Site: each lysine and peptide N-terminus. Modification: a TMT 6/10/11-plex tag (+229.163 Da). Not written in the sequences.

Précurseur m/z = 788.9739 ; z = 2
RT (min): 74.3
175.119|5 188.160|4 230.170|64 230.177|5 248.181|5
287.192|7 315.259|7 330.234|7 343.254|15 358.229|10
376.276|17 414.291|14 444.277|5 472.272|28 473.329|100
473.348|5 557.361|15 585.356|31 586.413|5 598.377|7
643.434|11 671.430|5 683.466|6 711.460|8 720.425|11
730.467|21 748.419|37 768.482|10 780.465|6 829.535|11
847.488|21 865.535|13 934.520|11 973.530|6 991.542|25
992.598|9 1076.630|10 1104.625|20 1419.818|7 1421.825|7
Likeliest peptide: GANLYVSGLPK (0.99)
PTMs: only the fixed ones | Formula: C67[13C]8H123N15[15N]2O19 | Share of listed intensity explained: 80% | Bond coverage: 10 of 10 | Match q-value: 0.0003 | Neutral mass: 1575.933 Da
Fragment ions:
y1 376.276
y2 473.329
y3 586.413
y4 643.434
y5 730.467
y6 829.535
y7 992.598
b1 287.192
b2 358.229
b3 472.272
b4 585.356
b5 748.419
b6 847.488
b7 934.520
b8 991.542
b9 1104.625
b8-H2O 973.530
a2 330.234
a3 444.277
a4 557.361
a5 720.425
a9 1076.630
precursor-NH3++ 780.465
tag ion 230.170

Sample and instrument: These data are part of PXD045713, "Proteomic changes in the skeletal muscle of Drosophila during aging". The sample was obtained from Drosophila melanogaster. Digestion enzyme: trypsin. The fragmentation method was HCD, and the measurements were made on Orbitrap Fusion.